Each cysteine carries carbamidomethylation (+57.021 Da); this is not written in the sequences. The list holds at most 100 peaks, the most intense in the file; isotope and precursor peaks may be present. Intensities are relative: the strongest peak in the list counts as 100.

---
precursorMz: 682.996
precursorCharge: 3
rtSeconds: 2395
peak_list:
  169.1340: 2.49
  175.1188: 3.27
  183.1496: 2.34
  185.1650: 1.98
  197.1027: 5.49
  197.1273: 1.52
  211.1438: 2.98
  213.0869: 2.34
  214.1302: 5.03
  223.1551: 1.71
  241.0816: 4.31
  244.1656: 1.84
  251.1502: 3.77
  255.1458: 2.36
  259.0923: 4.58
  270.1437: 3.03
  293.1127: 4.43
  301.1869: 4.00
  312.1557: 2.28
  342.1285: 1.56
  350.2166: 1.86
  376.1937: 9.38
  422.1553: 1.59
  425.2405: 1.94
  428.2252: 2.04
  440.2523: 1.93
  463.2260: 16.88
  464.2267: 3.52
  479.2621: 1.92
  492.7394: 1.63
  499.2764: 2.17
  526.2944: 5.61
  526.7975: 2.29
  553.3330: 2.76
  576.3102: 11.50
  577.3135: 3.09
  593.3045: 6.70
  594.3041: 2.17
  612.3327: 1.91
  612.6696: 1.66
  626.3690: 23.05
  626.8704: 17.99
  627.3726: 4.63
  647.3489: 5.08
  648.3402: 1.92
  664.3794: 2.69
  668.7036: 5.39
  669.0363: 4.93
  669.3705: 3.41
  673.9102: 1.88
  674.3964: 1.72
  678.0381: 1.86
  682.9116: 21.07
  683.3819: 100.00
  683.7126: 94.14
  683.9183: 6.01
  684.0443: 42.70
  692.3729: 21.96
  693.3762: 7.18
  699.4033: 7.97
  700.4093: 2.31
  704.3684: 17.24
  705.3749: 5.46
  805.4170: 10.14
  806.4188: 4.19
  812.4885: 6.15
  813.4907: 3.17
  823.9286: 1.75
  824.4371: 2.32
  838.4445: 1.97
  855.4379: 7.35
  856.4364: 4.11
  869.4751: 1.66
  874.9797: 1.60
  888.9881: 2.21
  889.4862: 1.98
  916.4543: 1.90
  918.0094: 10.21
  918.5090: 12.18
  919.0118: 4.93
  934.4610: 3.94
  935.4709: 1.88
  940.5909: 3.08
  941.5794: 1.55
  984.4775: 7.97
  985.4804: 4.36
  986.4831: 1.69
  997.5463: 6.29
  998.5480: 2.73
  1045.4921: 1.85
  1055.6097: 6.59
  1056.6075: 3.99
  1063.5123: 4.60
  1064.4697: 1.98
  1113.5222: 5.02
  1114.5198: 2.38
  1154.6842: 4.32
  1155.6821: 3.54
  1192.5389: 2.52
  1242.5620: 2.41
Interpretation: HLVENVYEEETGALSGSGR 99%
Elemental formula: C86H135N25O33
Monoisotopic mass: 2045.9654 Da
Matched intensity: 30%
Bonds covered: 15 of 18
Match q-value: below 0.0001
Precursor neutral mass: 2045.966 Da
Fragment matches: b6 = 692.3729; y8 = 704.3684; y5 = 463.2260; y6 = 576.3102; y9 = 805.4170; y4 = 376.1937; b8 = 984.4775; b7 = 855.4379; b6+i = 693.3762; b5 = 593.3045; y8+i = 705.3749; y7 = 647.3489; y2-H2O = 214.1302; b9 = 1113.5222; int EE = 259.0923; int YE = 293.1127; b8+i = 985.4804; int EE-H2O = 241.0816; y9+i = 806.4188; b7+i = 856.4364; y10 = 934.4610; b2 = 251.1502; y5+i = 464.2267; y1 = 175.1188; y6+i = 577.3135; a6 = 664.3794; y12 = 1192.5389; b10 = 1242.5620; b9+i = 1114.5198; b5+i = 594.3041; b7^2 = 428.2252; b4 = 479.2621; y10-H2O = 916.4543; y10+i = 935.4709; b3 = 350.2166; y11-H2O = 1045.4921; a2 = 223.1551; b8+2i = 986.4831; b8^2 = 492.7394; int YEE = 422.1553
Probable co-eluting peptide: IPVDKIGEVIGPK, 2+, precursor 682.91. Ions: b2 = 211.1438; y2 = 244.1656; y3 = 301.1869; b4 = 425.2405; b5 = 553.3330; y7 = 699.4033; y8 = 812.4885; y10 = 1055.6097; y11 = 1154.6842

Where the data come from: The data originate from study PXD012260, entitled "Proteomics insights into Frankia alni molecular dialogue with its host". The sample material stems from Frankia alni ACN14a. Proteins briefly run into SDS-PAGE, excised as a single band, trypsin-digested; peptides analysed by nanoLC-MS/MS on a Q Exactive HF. The sample: strain: ACN14a. Digestion: trypsin.